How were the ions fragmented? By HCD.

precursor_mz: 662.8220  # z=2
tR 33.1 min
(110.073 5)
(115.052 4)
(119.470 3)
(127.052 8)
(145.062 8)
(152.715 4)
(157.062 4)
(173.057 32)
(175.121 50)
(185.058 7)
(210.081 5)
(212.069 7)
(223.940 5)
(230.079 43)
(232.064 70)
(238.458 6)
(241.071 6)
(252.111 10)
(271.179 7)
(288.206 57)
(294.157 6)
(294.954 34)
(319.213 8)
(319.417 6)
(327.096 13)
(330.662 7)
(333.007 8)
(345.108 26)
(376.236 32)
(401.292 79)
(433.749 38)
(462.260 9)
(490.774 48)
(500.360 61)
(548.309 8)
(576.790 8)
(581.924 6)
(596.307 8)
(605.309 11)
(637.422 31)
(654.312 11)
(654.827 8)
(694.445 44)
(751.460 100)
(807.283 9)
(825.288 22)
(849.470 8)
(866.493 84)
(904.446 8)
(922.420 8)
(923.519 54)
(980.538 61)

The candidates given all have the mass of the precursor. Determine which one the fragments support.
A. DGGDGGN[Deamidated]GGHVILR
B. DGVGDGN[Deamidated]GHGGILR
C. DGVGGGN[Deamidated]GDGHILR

Result: A, DGGDGGN[Deamidated]GGHVILR.

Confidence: confident
Identified fragments: 751.460 [y7], 866.493 [y8], 401.292 [y3], 980.538 [y10], 500.360 [y4], 288.206 [y2], 923.519 [y9], 175.121 [y1], 490.774 [y10^2+], 694.445 [y6], 230.079 [b3], 433.749 [y8^2+], 376.236 [y7^2+], 173.057 [b2], 637.422 [y5], 345.108 [b4], 825.288 [b10], 327.096 [b4-H2O], 654.312 [precursor-NH3^2+], 605.309 [y13^2+], 252.111 [int. GGH], 807.283 [b10-H2O], 462.260 [y9^2+], 576.790 [y12^2+], 596.307 [y13-H2O^2+], 849.470 [y8-NH3], 145.062 [a2], 212.069 [b3-H2O], 271.179 [y2-NH3], 294.157 [int. GHV], 110.073 [immonium H], 115.052 [int. GG]